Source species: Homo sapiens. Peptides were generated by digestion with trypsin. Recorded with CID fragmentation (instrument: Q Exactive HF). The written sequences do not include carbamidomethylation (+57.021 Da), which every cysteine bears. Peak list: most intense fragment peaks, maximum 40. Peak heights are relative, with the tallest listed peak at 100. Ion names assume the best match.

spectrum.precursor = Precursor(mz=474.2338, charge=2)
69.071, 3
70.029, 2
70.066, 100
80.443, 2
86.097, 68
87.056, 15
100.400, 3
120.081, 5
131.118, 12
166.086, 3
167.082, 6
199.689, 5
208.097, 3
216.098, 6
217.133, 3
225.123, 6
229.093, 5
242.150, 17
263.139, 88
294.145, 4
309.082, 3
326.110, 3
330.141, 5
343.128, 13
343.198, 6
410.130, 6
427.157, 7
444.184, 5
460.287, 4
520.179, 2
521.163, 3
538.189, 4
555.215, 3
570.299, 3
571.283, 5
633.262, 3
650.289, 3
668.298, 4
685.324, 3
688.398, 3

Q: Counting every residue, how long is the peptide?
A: The peptide is 8 residues long.

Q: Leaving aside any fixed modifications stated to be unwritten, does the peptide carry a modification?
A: No, there is none to report.

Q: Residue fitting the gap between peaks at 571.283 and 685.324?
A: They sit 114.041 apart, and that matches asparagine (N) (residue mass 114.043).

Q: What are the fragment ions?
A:
70.066,immonium P
263.139,y2
86.097,immonium L/I
242.150,b2
87.056,immonium N
343.198,b3
225.123,b2-NH3
216.098,TN internal
571.283,b5
444.184,TNNN internal
229.093,NN internal
330.141,TNN internal
120.081,immonium F
668.298,b6-NH3
685.324,b6
166.086,y1

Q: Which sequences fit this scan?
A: {"IQTNNNPF": "98%"}

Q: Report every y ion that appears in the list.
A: y1 and y2.

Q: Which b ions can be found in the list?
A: b2, b3, b5 and b6.

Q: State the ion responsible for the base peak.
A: The peak at m/z 70.066 is assigned to immonium P, which represents the immonium ion of proline.